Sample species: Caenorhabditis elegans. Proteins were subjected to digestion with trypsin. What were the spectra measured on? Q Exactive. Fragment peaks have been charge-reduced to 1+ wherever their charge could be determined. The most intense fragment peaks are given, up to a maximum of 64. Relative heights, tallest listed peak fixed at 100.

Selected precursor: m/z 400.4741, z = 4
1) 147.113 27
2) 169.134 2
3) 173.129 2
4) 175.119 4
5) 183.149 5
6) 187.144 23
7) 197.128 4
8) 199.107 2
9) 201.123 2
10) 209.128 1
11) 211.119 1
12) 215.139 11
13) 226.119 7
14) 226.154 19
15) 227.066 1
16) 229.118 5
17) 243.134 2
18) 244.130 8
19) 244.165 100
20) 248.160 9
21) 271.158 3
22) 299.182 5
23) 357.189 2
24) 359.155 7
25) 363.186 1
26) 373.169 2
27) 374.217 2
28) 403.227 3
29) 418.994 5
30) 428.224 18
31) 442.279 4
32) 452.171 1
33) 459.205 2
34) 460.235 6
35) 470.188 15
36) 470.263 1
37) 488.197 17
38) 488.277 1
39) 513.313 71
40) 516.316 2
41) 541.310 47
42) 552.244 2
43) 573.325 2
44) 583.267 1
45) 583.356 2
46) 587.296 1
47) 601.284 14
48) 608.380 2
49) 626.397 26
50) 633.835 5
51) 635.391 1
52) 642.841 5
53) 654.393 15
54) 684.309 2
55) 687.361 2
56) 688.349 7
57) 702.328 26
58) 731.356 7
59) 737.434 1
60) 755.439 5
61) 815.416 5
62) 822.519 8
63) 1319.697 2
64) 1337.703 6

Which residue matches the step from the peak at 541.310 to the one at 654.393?
The separation is 113.083, consistent with leucine or isoleucine (L/I) at residue mass 113.084.

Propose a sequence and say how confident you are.
AARELLTLEDKDPK - very high, 99%

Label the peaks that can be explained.
y(2) at 244.165; a(5) at 513.313; b(5) at 541.310; y(1) at 147.113; a(6) at 626.397; y(2)-H2O at 226.154; b(4) at 428.224; internal-EDKD at 488.197; b(6) at 654.393; internal-DKD at 359.155; y(6) at 731.356; b(12)-H2O at 1337.703; b(7) at 755.439; b(3) at 299.182; b(5)++ at 271.158; internal-TLED at 459.205; internal-EDK at 373.169; internal-ARE at 357.189; y(4)-NH3 at 470.263; b(7)-H2O at 737.434

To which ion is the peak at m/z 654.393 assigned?
m/z 654.393 is labelled b(6), which refers to the first 6 residues (AARELL), charge 1+.

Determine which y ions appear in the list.
y1, y2 and y6.